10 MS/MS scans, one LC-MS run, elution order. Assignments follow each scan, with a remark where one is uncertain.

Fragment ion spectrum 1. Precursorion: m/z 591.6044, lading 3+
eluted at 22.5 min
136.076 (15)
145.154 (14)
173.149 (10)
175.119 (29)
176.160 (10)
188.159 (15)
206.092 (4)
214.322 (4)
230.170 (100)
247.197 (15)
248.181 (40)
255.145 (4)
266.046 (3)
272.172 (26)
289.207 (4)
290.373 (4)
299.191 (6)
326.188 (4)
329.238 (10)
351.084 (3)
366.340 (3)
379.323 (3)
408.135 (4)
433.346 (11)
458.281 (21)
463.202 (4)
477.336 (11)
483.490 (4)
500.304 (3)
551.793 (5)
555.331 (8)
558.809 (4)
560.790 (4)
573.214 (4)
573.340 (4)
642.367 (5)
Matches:
#1 [TMT6plex]-VEPSSQS[Phospho]PGRS[Phospho]PR (0.70)
#2 [TMT6plex]-VEPSS[Phospho]QSPGRS[Phospho]PR (0.25)
Localization is not certain.
What each peak is for the leading candidate:
mz,ion
175.119,y1
272.172,y2
329.238,b1
458.281,b2
555.331,b3
642.367,b4
255.145,y2-NH3
326.188,y6-H3PO4++
230.170,intact tag

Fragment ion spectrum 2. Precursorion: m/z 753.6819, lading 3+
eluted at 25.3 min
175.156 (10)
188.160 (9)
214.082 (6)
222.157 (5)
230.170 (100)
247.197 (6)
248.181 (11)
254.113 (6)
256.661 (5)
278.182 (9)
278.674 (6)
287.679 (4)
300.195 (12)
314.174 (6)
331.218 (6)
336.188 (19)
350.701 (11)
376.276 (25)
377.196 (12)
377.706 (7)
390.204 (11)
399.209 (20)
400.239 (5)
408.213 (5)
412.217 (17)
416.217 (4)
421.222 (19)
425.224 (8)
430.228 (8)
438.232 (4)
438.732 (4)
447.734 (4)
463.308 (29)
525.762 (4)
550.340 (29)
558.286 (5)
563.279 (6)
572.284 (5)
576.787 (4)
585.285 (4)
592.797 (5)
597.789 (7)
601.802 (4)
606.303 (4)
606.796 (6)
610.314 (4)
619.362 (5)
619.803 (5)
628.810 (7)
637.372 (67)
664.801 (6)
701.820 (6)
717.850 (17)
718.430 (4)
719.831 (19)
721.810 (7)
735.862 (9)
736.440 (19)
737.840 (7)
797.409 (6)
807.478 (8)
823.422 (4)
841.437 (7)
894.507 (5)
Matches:
#1 [TMT6plex]-TS[Phospho]RDTSPS[Phospho]SGSAVSSSK[TMT6plex] (0.30)
#2 [TMT6plex]-TS[Phospho]RDTSPSS[Phospho]GSAVSSSK[TMT6plex] (0.30)
#3 [TMT6plex]-TS[Phospho]RDTS[Phospho]PSSGSAVSSSK[TMT6plex] (0.10)
#4 [TMT6plex]-TS[Phospho]RDTSPSSGS[Phospho]AVSSSK[TMT6plex] (0.05)
Localization is not certain.
What each peak is for the leading candidate:
mz,ion
376.276,y1
463.308,y2
550.340,y3
637.372,y4
736.440,y5
807.478,y6
894.507,y7
331.218,b1
619.362,y4-H2O
718.430,y5-H2O
400.239,b2-H3PO4
278.674,b3-H3PO4++
336.188,b4-H3PO4++
430.228,b6-H3PO4++
230.170,intact tag

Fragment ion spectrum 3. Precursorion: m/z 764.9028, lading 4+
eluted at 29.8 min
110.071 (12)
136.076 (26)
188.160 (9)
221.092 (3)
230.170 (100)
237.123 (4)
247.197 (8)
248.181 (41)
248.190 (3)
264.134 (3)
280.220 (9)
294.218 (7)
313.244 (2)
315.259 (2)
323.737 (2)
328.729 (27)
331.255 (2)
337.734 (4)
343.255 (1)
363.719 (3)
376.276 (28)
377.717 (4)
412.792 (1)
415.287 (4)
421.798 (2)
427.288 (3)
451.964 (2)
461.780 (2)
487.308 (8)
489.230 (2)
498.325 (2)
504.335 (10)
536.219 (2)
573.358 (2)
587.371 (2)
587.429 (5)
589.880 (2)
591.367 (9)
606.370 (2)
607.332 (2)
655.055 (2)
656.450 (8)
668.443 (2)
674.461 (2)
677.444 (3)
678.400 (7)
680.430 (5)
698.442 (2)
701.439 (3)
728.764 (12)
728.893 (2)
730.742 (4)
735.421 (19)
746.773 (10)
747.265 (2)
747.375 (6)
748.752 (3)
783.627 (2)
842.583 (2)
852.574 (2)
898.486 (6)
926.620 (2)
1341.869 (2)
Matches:
#1 [TMT6plex]-K[TMT6plex]S[Phospho]PVGK[TMT6plex]SPPS[Phospho]TGSTYGSSQK[TMT6plex] (0.25)
#2 [TMT6plex]-K[TMT6plex]S[Phospho]PVGK[TMT6plex]SPPSTGS[Phospho]TYGSSQK[TMT6plex] (0.20)
#3 [TMT6plex]-K[TMT6plex]S[Phospho]PVGK[TMT6plex]SPPST[Phospho]GSTYGSSQK[TMT6plex] (0.15)
#4 [TMT6plex]-K[TMT6plex]S[Phospho]PVGK[TMT6plex]S[Phospho]PPSTGSTYGSSQK[TMT6plex] (0.15)
Localization is not certain.
What each peak is for the leading candidate:
mz,ion
376.276,y1
504.335,y2
591.367,y3
678.400,y4
735.421,y5
898.486,y6
587.429,b1
294.218,b1++
377.717,b2++
487.308,y2-NH3
573.358,y3-H2O
656.450,b2-H3PO4
328.729,b2-H3PO4++
852.574,b4-H3PO4
677.444,b7-H3PO4++
698.442,int(PVGK[TMT6plex]S)
136.076,imm. Y
230.170,intact tag

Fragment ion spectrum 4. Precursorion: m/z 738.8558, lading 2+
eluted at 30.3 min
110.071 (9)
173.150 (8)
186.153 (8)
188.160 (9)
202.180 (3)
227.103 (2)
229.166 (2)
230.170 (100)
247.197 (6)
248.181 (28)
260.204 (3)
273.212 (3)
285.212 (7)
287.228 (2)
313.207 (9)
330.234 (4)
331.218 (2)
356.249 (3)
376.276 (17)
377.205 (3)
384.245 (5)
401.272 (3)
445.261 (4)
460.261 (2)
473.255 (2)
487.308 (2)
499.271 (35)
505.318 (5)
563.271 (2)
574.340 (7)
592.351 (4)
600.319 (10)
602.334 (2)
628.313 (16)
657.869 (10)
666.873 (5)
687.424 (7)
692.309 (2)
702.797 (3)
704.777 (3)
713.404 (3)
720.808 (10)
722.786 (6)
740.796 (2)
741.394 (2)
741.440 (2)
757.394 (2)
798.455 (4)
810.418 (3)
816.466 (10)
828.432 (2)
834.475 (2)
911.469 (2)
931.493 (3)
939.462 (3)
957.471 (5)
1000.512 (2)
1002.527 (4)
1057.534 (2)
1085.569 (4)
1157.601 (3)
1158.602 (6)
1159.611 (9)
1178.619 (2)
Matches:
#1 [TMT6plex]-M[Oxidation]ADELS[Phospho]EK[TMT6plex] (0.90)
What each peak is:
mz,ion
376.276,y1
505.318,y2
377.205,b1
563.271,b3
692.309,b4
487.308,y2-H2O
574.340,y3-H3PO4
687.424,y4-H3PO4
816.466,y5-H3PO4
931.493,y6-H3PO4
1002.527,y7-H3PO4
384.245,b2-CH4SO
499.271,b3-CH4SO
628.313,b4-CH4SO
741.394,b5-CH4SO
230.170,intact tag

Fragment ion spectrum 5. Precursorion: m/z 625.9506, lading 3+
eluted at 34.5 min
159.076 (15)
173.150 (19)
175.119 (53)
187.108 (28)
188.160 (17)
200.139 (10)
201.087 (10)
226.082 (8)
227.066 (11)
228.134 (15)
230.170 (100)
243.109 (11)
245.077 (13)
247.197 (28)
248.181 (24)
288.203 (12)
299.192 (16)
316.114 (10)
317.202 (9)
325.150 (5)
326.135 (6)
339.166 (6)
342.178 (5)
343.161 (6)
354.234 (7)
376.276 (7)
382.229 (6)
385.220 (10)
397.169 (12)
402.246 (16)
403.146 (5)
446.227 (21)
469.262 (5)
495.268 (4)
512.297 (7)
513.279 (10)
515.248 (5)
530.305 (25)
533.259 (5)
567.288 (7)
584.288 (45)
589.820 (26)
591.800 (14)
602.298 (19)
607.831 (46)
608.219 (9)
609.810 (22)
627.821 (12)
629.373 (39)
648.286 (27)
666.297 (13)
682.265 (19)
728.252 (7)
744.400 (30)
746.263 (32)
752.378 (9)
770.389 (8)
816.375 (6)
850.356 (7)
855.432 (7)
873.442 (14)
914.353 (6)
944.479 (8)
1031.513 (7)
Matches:
#1 [TMT6plex]-S[Phospho]M[Oxidation]SDVSAEDVQNLR (0.80)
#2 [TMT6plex]-SM[Oxidation]S[Phospho]DVSAEDVQNLR (0.20)
Localization is not certain.
What each peak is for the leading candidate:
mz,ion
175.119,y1
288.203,y2
402.246,y3
530.305,y4
629.373,y5
744.400,y6
873.442,y7
944.479,y8
1031.513,y9
397.169,b1
746.263,b4
385.220,y3-NH3
512.297,y4-H2O
513.279,y4-NH3
855.432,y7-H2O
446.227,b2-H3PO4
533.259,b3-H3PO4
648.286,b4-H3PO4
682.265,b4-CH4SO
728.252,b4-H2O
914.353,b6-H2O
316.114,int(AED)
342.178,int(VQN)
343.161,int(DVQ)
403.146,int(SAED)
230.170,intact tag

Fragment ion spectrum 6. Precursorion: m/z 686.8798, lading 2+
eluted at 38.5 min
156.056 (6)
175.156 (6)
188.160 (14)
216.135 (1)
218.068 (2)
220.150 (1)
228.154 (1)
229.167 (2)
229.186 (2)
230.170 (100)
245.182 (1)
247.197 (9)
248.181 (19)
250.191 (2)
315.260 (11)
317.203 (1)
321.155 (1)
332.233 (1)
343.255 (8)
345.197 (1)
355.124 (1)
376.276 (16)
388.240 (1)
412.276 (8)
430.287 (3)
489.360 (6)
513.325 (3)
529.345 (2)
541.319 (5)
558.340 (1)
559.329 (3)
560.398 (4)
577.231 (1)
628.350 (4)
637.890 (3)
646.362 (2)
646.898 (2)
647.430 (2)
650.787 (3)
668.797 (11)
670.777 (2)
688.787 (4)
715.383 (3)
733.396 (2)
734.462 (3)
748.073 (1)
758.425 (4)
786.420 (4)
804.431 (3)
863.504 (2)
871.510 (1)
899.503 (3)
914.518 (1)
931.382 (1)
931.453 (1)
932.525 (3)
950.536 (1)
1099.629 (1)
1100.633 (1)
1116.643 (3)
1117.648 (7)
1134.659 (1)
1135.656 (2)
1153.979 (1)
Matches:
#1 [TMT6plex]-LS[Phospho]ESSALK[TMT6plex] (0.85)
#2 [TMT6plex]-LSES[Phospho]SALK[TMT6plex] (0.10)
Localization is not certain.
What each peak is for the leading candidate:
mz,ion
376.276,y1
489.360,y2
560.398,y3
647.430,y4
734.462,y5
863.504,y6
343.255,b1
932.525,y7-H3PO4
412.276,b2-H3PO4
541.319,b3-H3PO4
628.350,b4-H3PO4
715.383,b5-H3PO4
786.420,b6-H3PO4
899.503,b7-H3PO4
315.260,a1
637.890,precursor-H3PO4++
230.170,intact tag

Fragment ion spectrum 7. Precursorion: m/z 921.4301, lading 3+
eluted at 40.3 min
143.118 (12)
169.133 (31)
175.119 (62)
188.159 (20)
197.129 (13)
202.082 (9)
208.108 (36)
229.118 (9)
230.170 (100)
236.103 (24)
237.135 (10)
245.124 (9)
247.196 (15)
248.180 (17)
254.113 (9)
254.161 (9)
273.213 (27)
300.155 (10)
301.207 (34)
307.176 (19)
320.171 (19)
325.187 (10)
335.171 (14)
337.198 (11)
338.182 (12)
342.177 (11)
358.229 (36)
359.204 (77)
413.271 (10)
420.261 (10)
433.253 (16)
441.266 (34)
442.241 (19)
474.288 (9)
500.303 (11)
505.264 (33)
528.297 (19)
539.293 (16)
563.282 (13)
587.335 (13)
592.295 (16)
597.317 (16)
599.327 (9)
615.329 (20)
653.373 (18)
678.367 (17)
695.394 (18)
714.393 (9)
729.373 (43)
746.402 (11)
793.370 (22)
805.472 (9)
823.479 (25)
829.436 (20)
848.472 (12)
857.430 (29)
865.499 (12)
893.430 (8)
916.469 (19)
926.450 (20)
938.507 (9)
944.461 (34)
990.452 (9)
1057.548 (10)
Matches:
#1 [TMT6plex]-AGM[Oxidation]SS[Phospho]NQSISSPVLDAVPRT[Phospho]PSR (0.55)
#2 [TMT6plex]-AGM[Oxidation]SSNQS[Phospho]ISSPVLDAVPRT[Phospho]PSR (0.15)
#3 [TMT6plex]-AGM[Oxidation]SSNQSISS[Phospho]PVLDAVPRT[Phospho]PSR (0.10)
#4 [TMT6plex]-AGM[Oxidation]SSNQSIS[Phospho]SPVLDAVPRT[Phospho]PSR (0.05)
Localization is not certain.
What each peak is for the leading candidate:
mz,ion
175.119,y1
359.204,y3
793.370,y6
301.207,b1
358.229,b2
505.264,b3
592.295,b4
245.124,y2-NH3
342.177,y3-NH3
442.241,y4-H3PO4
695.394,y6-H3PO4
865.499,y8-H3PO4
433.253,y8-H3PO4++
441.266,b3-CH4SO
528.297,b4-CH4SO
990.452,b8-H3PO4
273.213,a1
300.155,int(LDA)
230.170,intact tag

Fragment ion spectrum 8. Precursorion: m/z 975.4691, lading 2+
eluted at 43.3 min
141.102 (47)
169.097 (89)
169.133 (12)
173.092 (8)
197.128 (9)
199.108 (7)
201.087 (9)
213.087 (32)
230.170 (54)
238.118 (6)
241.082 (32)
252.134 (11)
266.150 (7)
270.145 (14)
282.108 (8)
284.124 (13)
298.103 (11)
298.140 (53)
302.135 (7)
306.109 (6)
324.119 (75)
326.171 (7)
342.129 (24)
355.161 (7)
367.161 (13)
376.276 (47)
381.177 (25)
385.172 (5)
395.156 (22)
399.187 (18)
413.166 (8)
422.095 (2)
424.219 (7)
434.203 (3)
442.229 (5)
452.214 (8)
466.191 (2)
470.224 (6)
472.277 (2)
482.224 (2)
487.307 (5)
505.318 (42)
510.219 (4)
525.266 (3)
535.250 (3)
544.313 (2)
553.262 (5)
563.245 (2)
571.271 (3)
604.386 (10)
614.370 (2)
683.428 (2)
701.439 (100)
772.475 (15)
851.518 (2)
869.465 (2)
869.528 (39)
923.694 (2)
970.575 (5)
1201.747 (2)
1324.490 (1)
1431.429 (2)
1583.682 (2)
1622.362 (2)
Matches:
#1 [Acetyl]-S[Phospho]ETAPAETATPAPVEK[TMT6plex] (0.75)
#2 [Acetyl]-SET[Phospho]APAETATPAPVEK[TMT6plex] (0.10)
#3 [Acetyl]-SETAPAET[Phospho]ATPAPVEK[TMT6plex] (0.10)
Localization is not certain.
What each peak is for the leading candidate:
mz,ion
376.276,y1
505.318,y2
604.386,y3
701.439,y4
772.475,y5
869.528,y6
970.575,y7
487.307,y2-H2O
683.428,y4-H2O
851.518,y6-H2O
241.082,b2-H3PO4
342.129,b3-H3PO4
422.095,b3-H2O
413.166,b4-H3PO4
510.219,b5-H3PO4
252.134,int(TAP-H2O)
266.150,int(PAP)
270.145,int(TAP)
284.124,int(ETA-H2O)
298.140,int(PAE)
302.135,int(ETA)
326.171,int(PVE)
399.187,int(ETAP)
470.224,int(PAETA)
571.271,int(PAETAT)
230.170,intact tag

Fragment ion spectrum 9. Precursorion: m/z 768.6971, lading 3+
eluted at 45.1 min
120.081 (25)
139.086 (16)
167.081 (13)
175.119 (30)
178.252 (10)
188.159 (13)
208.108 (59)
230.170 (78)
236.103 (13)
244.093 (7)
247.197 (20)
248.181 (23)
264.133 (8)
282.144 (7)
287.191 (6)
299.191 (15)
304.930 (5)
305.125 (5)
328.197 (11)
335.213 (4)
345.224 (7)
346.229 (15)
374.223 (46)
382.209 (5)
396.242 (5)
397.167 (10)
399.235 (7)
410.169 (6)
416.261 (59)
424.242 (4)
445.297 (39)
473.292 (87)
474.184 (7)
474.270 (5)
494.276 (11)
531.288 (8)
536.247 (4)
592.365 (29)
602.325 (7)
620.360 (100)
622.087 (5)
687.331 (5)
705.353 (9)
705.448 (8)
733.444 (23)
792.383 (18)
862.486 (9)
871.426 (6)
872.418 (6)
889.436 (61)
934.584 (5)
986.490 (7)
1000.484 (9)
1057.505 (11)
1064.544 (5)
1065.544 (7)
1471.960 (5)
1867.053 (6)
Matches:
#1 [TMT6plex]-GSVFLESDSS[Phospho]PPSSSDAGLR (0.75)
#2 [TMT6plex]-GSVFLESDS[Phospho]SPPSSSDAGLR (0.10)
Localization is not certain.
What each peak is for the leading candidate:
mz,ion
175.119,y1
345.224,y3
416.261,y4
531.288,y5
705.353,y7
792.383,y8
889.436,y9
986.490,y10
287.191,b1
374.223,b2
473.292,b3
620.360,b4
733.444,b5
862.486,b6
1064.544,b8
328.197,y3-NH3
399.235,y4-NH3
871.426,y9-H2O
872.418,y9-NH3
346.229,a2
445.297,a3
592.365,a4
705.448,a5
244.093,int(DAG)
264.133,int(PPS-H2O)
282.144,int(PPS)
474.184,int(PSSSD)
120.081,imm. F
230.170,intact tag
1065.544,b8 13C

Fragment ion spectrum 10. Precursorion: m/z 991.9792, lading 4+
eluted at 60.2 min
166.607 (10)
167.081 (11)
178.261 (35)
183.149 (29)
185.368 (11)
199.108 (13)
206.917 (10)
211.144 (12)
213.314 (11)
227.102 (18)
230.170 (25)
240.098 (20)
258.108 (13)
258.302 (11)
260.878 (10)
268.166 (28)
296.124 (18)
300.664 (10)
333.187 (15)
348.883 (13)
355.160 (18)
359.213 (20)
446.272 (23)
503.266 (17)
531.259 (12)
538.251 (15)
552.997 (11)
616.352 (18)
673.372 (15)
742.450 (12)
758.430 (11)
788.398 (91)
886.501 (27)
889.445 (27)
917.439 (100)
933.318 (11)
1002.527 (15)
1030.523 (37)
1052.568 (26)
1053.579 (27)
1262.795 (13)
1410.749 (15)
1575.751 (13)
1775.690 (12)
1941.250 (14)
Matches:
#1 [TMT6plex]-EGSLGDELLPLGYSEPEQQEGASAGAPS[Phospho]PTLELASR (0.90)
What each peak is:
mz,ion
333.187,y3
446.272,y4
886.501,y8
359.213,b1
503.266,b3
616.352,b4
673.372,b5
788.398,b6
917.439,b7
1030.523,b8
1052.568,y10-H3PO4
889.445,a7
1002.527,a8
183.149,int(LP-CO)
199.108,int(PT)
211.144,int(LP)
227.102,int(EP)
240.098,int(EQ-H2O)
258.108,int(EQ)
268.166,int(PLG)
355.160,int(PEQ)
230.170,intact tag
1053.579,y10-H3PO4 13C

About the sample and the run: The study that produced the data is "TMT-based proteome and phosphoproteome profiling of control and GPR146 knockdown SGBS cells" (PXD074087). Species: Homo sapiens. Experimental condition: strain: SGBS; material: preadipocyte cells; extract: TiO2-enriched phosphopeptides; multiplexed conditions: control and GPR146 knockdown, 3 replicates each. Protein digestion was performed with trypsin. Fragment spectra were generated by HCD and measured on Orbitrap Fusion Lumos.